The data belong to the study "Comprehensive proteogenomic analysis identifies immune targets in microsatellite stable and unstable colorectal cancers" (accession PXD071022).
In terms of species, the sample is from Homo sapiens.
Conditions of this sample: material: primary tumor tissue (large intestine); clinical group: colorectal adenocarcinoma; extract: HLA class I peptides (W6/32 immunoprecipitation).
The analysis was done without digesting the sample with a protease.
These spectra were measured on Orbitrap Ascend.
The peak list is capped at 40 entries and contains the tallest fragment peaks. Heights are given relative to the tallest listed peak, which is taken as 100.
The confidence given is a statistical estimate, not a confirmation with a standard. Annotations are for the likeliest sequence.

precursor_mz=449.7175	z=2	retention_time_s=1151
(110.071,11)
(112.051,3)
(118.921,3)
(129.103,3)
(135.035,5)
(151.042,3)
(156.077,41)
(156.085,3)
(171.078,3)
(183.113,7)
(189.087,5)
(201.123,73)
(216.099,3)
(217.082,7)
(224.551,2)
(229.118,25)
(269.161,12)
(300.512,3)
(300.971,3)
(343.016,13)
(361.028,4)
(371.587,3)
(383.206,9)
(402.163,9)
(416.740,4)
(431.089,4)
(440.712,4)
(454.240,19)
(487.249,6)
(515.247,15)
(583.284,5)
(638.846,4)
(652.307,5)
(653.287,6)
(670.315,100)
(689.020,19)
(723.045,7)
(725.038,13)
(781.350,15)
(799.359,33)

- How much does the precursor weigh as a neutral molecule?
  It is 897.420 Da, since (m/z − 1.00728) × 2 gives that value.

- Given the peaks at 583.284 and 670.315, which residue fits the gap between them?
  gap=87.031; residue=serine (S); residue mass=87.032

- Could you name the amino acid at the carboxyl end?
  Residue: histidine (H).

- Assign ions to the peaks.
  156.077 y1 +H, 269.161 y2 +L, 383.206 y3 +N, 454.240 y4 +A, 583.284 y5 +E, 670.315 y6 +S, 799.359 y7 +E, 229.118 b2 +VE, 652.307 y6-H2O, 653.287 y6-NH3, 781.350 y7-H2O, 201.123 a2, 440.712 p-H2O 2+, 189.087 int(ES-CO), 217.082 int(ES), 402.163 int(SEAN), 110.071 imm(H)

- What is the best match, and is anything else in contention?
  1. VESEANLH | confident

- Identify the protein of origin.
  Ubiquitin-associated protein 2-like (UBAP2L, Q14157), residues 723 to 730.